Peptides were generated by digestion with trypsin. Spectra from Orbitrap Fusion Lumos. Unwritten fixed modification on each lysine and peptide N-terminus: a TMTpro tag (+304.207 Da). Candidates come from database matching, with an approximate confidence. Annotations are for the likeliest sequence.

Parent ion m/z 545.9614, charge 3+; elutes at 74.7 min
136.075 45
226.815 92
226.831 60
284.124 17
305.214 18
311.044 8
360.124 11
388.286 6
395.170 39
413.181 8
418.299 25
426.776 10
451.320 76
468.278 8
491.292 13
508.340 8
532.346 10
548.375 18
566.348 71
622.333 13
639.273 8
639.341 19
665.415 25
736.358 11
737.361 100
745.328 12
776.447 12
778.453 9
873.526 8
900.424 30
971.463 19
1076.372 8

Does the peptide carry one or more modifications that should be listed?
No, none.

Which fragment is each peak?
b3 at 737.361, y1 at 451.320, y2 at 566.348, imm Y at 136.075, b4 at 900.424, y3 at 665.415, b5 at 971.463, whole tag at 305.214, b1 at 491.292, b2 at 622.333

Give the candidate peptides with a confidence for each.
WMDYAVDK
Match probability: 99%

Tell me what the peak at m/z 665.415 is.
At m/z 665.415 the ion is y3, which denotes the last 3 residues (VDK), charge 1+.

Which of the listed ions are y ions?
y1, y2 and y3.

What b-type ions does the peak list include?
b1, b2, b3, b4 and b5.